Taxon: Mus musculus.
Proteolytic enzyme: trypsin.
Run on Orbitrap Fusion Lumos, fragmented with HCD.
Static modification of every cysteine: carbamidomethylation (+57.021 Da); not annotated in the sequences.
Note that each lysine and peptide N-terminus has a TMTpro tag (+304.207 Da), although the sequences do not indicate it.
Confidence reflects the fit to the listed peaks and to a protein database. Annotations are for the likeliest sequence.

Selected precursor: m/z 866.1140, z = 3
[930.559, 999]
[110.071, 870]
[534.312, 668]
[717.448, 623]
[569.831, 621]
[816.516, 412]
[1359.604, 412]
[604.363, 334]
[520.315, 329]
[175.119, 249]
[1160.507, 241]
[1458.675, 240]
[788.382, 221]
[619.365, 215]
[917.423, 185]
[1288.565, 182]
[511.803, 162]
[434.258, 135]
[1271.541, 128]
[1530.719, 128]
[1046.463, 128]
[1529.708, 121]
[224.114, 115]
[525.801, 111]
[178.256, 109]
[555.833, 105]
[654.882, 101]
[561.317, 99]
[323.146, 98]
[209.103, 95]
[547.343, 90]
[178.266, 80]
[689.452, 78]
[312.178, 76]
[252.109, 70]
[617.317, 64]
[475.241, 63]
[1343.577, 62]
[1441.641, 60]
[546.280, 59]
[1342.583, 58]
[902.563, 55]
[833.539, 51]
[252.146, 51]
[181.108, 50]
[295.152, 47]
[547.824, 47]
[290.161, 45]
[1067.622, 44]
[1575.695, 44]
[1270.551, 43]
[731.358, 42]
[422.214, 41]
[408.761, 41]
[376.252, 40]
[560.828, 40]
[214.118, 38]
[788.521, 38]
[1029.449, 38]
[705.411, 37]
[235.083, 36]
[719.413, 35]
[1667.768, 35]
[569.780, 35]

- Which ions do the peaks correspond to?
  {"110.07": "Imm-H", "175.12": "y1", "181.11": "internal HA-CO", "209.10": "internal HA", "214.12": "internal VN", "224.11": "internal NH-CO", "252.11": "internal NH", "295.15": "y2-NH3", "312.18": "y2", "323.15": "internal NHA", "422.21": "internal VNHA", "434.26": "b1", "475.24": "y3", "525.80": "b7-NH3++", "534.31": "b7++", "546.28": "y4", "547.34": "b2", "560.83": "b8-H2O++", "561.32": "b8-NH3++", "569.83": "b8++", "604.36": "b3", "617.32": "y5", "619.37": "b9++", "654.88": "b10++", "689.45": "a4", "717.45": "b4", "731.36": "y6", "788.38": "y7", "788.52": "a5", "816.52": "b5", "902.56": "a6", "917.42": "y8", "930.56": "b6", "1046.46": "y9", "1067.62": "b7", "1160.51": "y10", "1270.55": "y11-H2O", "1271.54": "y11-NH3", "1288.57": "y11", "1342.58": "y12-NH3", "1343.58": "y12-NH3 M+1", "1359.60": "y12", "1441.64": "y13-NH3", "1458.68": "y13", "1529.71": "y14", "1530.72": "y14 M+1"}

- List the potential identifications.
  ELGLVNHAVAQNEEGNAAYHR
Confidence: almost certain, 99%

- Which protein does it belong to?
  Enoyl-CoA hydratase domain-containing protein 2, mitochondrial (Echdc2, Q3TLP5), residues 207 to 227.